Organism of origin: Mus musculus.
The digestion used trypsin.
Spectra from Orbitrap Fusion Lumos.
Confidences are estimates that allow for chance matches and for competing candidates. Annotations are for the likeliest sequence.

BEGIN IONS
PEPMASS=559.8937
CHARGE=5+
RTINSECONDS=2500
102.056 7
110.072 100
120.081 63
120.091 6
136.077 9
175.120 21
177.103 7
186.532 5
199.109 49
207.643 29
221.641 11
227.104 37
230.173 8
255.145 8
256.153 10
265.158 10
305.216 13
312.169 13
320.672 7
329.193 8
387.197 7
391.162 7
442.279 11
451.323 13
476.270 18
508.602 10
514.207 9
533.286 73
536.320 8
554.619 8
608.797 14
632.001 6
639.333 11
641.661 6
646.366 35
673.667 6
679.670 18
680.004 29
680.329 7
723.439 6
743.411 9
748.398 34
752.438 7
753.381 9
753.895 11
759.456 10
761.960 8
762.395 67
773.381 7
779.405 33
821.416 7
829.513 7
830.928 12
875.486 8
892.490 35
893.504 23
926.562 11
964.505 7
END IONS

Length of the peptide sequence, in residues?
The peptide is 22 residues long.

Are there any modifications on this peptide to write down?
Yes. What should be reported: a TMTpro tag on the N-terminus.

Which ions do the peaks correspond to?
[(175.120, "y1+"), (329.193, "y3+"), (476.270, "y4+"), (533.286, "y5+"), (646.366, "y6+"), (759.456, "y7+"), (442.279, "b1+"), (221.641, "b1++"), (265.158, "b2++"), (773.381, "b4+"), (387.197, "b4++"), (608.797, "b8++"), (762.395, "b11++"), (508.602, "b11+++"), (830.928, "b12++"), (679.670, "b15+++"), (255.145, "y2-NH3+"), (312.169, "y3-NH3+"), (256.153, "b2-H2O++"), (320.672, "b3-H2O++"), (753.381, "b11-H2O++"), (753.895, "b11-NH3++"), (514.207, "internal-HFND"), (102.056, "immonium E"), (110.072, "immonium H"), (120.081, "immonium F"), (305.216, "cleaved tag"), (680.004, "b15+++ 13C")]

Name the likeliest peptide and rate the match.
  [TMTpro]-HSEDTADRPPLHFNDLLGFGPR	0.99

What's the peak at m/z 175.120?
The annotation at m/z 175.120 is y1+, which stands for the last residue (R), charge 1+.